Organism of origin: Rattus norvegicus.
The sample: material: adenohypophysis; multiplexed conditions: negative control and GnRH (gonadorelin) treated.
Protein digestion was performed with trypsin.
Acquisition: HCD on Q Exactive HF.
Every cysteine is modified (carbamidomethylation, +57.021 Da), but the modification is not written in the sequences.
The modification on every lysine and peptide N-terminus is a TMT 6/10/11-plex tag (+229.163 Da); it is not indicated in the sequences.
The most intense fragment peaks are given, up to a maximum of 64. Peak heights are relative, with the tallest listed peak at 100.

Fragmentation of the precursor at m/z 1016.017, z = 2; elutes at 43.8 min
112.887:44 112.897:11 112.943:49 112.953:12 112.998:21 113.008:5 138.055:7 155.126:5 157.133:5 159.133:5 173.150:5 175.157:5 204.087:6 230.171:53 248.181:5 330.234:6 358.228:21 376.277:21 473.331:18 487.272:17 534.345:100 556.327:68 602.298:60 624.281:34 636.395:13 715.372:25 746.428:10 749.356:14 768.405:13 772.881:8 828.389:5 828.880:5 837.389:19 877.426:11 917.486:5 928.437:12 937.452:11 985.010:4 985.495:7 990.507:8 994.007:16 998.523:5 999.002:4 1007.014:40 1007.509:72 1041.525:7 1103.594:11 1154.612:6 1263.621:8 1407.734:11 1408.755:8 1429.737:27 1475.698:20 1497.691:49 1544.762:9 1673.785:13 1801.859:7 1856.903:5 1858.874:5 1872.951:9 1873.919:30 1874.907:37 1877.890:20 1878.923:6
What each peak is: 534.345 y3, 1007.509 prec-NH3++, 602.298 b3, 230.171 tag ion, 1497.691 b10, 1007.014 prec-H2O++, 1429.737 y10, 715.372 y10++, 376.277 y1, 358.228 b1, 487.272 b2, 749.356 b4, 768.405 y5, 1673.785 y12, 928.437 y6, 1103.594 b7, 877.426 b5, 1544.762 y11, 990.507 b6, 1263.621 b8, 772.881 y11++, 1041.525 y7, 1154.612 y8, 330.234 a1, 828.389 y12-H2O++, 828.880 y12-NH3++
Peptide: QEDFQLLCPDGTK plus a sodium ion in place of a proton (+21.982 Da), site not determined
Confidence: 0.90
Next best: nothing close
Precursor neutral mass: 2030.019 Da